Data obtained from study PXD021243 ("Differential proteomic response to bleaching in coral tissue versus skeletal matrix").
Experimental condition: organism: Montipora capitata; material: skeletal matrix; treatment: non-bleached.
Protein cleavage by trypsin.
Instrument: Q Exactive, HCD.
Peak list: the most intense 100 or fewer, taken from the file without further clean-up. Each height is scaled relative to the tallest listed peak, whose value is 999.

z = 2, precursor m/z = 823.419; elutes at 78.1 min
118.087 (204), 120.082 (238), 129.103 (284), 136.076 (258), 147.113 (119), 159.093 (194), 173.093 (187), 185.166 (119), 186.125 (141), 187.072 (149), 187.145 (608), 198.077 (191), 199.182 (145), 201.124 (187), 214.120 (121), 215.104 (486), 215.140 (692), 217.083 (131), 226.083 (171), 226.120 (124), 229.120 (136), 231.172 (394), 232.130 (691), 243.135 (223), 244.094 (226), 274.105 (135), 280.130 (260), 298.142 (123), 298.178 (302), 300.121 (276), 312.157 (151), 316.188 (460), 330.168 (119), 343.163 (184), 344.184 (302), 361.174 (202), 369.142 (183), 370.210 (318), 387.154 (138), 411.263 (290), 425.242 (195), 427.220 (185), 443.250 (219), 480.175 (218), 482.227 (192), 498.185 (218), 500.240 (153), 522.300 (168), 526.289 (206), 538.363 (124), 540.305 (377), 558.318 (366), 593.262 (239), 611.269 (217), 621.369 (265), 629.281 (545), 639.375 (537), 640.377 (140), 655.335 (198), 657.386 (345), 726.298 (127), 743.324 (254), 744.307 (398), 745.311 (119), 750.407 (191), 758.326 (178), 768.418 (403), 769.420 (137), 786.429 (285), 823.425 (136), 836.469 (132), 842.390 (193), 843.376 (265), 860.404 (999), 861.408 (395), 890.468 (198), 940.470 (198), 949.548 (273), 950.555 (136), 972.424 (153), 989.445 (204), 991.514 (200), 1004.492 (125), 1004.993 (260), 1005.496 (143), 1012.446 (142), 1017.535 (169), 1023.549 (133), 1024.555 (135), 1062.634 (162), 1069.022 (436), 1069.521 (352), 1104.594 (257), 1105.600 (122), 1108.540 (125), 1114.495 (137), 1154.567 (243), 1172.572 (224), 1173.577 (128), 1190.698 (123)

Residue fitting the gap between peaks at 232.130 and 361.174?
A gap of 129.044 fits glutamate (E), residue mass 129.043.

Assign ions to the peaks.
118.09 y1
232.13 y2
361.17 y3
860.40 y8
989.45 y9
215.14 b2
316.19 b3
558.32 b5
657.39 b6
786.43 b7
1172.57 b11
214.12 y2-18
215.10 y2-17
343.16 y3-18
842.39 y8-18
843.38 y8-17
972.42 y9-17
298.18 b3-18
411.26 b4-18
540.31 b5-18
639.38 b6-18
768.42 b7-18
1154.57 b11-18
187.15 a2
300.12 internal-PSD
312.16 internal-SIE-18
330.17 internal-SIE
344.18 internal-TLE
387.15 internal-PSDS
443.25 internal-TLEV
500.24 internal-PSDSI
629.28 internal-PSDSIE
640.38 b6-18 iso1
769.42 b7-18 iso1
861.41 y8 iso1
1173.58 b11 iso1

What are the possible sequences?
1. TITLEVEPSDSIENV (prob. 0.99)

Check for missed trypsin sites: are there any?
No.

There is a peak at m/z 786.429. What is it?
mz=786.429; ion=b7; description=the first 7 residues (TITLEVE), charge 1+

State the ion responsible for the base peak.
The m/z 860.404 peak is y8, meaning the last 8 residues (PSDSIENV), charge 1+.